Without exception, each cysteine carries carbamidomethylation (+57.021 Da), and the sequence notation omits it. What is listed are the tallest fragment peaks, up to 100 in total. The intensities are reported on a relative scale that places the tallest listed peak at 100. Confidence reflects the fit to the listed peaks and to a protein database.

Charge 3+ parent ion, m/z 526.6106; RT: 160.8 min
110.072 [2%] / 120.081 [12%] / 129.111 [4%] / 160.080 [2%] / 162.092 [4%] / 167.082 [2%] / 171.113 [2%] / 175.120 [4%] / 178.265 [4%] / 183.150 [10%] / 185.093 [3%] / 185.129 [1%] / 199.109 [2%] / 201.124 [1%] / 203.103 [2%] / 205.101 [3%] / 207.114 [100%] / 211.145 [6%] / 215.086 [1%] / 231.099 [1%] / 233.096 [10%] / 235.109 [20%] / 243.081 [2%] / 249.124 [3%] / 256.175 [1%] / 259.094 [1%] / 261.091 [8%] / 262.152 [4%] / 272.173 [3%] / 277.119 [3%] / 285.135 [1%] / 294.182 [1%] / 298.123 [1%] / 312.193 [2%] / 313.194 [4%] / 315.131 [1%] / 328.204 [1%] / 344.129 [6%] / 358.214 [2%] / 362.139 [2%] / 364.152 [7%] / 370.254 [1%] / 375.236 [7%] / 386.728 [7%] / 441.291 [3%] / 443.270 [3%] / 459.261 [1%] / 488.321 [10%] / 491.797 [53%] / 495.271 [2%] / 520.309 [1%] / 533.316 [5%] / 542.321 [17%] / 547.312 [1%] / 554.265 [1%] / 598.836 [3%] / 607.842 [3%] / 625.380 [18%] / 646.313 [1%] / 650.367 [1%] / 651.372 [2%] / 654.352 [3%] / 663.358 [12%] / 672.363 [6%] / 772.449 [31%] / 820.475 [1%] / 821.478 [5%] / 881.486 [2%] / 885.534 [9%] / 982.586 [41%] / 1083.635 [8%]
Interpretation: SFEMTPIFHLLSR, very strong, 99%
Matched intensity: 89%; Bond coverage: 11 of 12; From protein: Probable adenylate cyclase protein (RHE_CH02493, Q2K7B6); Residues: 94-106; Order taken from the database: S1-F2
Peak assignments: 110.072 immonium H, 120.081 immonium F, 171.113 TP-CO internal, 175.120 y1, 183.150 PI-CO internal, 199.109 TP internal, 201.124 LS internal, 205.101 MT-CO internal, 207.114 a2, 211.145 PI internal, 215.086 MT-H2O internal, 233.096 MT internal, 235.109 b2, 243.081 EM-H2O internal, 249.124 FE-CO internal, 261.091 EM internal, 262.152 y2, 277.119 FE internal, 285.135 FH internal, 294.182 TPI-H2O internal, 312.193 TPI internal, 313.194 y5²⁺, 344.129 EMT-H2O internal, 358.214 y3-NH3, 362.139 EMT internal, 364.152 b3, 375.236 y3, 386.728 y6²⁺, 443.270 y7²⁺, 459.261 TPIF internal, 488.321 y4, 491.797 y8²⁺, 495.271 PIFH internal, 533.316 y9-H2O²⁺, 542.321 y9²⁺, 598.836 y10-H2O²⁺, 607.842 y10²⁺, 625.380 y5, 663.358 y11-H2O²⁺, 672.363 y11²⁺, 772.449 y6, 885.534 y7, 982.586 y8, 1083.635 y9

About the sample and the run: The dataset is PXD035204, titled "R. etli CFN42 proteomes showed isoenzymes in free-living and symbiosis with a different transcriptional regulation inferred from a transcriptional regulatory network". The origin of the sample is Rhizobium etli CFN 42. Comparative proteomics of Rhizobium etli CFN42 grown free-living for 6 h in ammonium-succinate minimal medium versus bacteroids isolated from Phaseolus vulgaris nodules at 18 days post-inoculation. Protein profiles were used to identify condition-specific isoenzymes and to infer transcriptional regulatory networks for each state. Experimental condition: strain: CFN42; material: free-living cells; setting: free-living culture; time: 6 h growth; medium: minimal medium with ammonium chloride and succinate. Enzyme used for proteolysis: trypsin. Fragmentation: HCD; instrument: LTQ.